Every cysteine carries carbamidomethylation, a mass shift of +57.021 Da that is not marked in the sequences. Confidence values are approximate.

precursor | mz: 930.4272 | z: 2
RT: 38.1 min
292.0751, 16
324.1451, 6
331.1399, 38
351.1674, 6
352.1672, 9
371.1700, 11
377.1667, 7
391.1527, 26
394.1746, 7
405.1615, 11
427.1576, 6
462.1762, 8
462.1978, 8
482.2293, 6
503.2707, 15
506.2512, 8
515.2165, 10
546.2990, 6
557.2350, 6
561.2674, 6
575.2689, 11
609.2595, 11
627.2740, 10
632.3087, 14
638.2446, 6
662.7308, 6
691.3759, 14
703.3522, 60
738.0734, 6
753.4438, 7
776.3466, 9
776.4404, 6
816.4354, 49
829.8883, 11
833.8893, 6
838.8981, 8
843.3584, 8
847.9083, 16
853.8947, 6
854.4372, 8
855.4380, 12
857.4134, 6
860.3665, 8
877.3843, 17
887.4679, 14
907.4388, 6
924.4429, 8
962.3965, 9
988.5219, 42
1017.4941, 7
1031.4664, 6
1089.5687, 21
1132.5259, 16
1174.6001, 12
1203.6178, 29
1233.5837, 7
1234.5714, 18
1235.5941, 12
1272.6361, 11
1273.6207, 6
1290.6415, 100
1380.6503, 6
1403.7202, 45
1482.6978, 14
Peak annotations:
- 691.3759: y5
- 854.4372: y6
- 1017.4941: y7
- 1132.5259: y8
- 1233.5837: y9
- 1380.6503: y10
- 627.2740: b6
- 843.3584: b8
- 561.2674: y4-NH3
- 462.1978: b5-H2O
- 609.2595: b6-H2O
Candidates:
- ASGYTFTDYYINW[Dioxidation]VK, 0.35
- something unlisted, 0.65

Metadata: The sample material stems from Mus musculus. Sample conditions: material: spleen macrophages; health: beta-thalassemia; genotype: Hbbth3/+ (heterozygous beta1/beta2 globin deletion). Proteins were digested with trypsin. Source instrument: timsTOF Pro 2.